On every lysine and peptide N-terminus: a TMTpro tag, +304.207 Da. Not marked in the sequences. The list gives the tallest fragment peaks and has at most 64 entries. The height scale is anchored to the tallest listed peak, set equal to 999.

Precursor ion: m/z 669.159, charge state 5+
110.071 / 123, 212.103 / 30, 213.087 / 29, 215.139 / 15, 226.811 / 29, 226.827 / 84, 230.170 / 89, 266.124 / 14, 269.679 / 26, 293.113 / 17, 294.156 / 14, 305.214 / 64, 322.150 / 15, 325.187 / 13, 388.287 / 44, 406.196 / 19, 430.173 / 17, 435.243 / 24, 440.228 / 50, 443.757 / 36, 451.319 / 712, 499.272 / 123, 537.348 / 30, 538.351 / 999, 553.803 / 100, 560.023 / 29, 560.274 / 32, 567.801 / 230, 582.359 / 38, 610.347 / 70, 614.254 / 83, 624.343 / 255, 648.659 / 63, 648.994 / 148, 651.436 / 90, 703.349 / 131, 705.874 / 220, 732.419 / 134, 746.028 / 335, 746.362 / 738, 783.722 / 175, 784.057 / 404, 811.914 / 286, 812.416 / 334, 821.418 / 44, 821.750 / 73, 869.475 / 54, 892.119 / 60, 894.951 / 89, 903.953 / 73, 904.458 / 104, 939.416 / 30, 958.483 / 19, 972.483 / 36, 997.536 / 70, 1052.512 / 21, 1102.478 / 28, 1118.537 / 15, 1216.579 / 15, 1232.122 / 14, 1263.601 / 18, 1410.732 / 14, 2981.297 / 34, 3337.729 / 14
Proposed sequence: QALDHQHLYPDPSHYELLQTLSK
Confidence in the match: 99%
Mods: only the fixed ones
Share of listed intensity explained: 83%
Backbone bonds with an ion: 15 of 22
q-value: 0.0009
Species: Bdellovibrio bacteriovorus
Measured neutral mass: 3340.759 Da
Fragment assignments: 110.071 = imm. H, 213.087 = int. PD, 215.139 = int. TL, 266.124 = int. HQ, 269.679 = y2²⁺, 293.113 = int. YE, 305.214 = cleaved tag, 322.150 = int. PSH, 406.196 = int. YEL, 430.173 = int. HYE, 435.243 = b5²⁺, 451.319 = y1, 499.272 = b6²⁺, 538.351 = y2, 567.801 = b7²⁺, 614.254 = int. PSHYE, 624.343 = b8²⁺, 648.659 = b14³⁺, 651.436 = y3, 705.874 = b9²⁺, 732.419 = b4, 746.028 = b16³⁺, 746.362 = b16³⁺+i, 783.722 = b17³⁺, 784.057 = b17³⁺+i, 811.914 = b11²⁺, 812.416 = b11²⁺+i, 821.418 = b18³⁺, 821.750 = b18³⁺+i, 869.475 = b5, 894.951 = b13-H2O²⁺, 903.953 = b13²⁺, 904.458 = b13²⁺+i, 972.483 = b14²⁺, 997.536 = b6, 1118.537 = b16²⁺, 1410.732 = b9

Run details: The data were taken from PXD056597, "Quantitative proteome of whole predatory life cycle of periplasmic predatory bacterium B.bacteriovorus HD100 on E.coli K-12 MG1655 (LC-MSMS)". Species: Bdellovibrio bacteriovorus HD100. Conditions of this sample: strain: HD100 and K-12 MG1655; material: cell pellet; genotype: wild type; medium: Ca/HEPES buffer. Digested with trypsin. What were the spectra measured on? Orbitrap Fusion Lumos.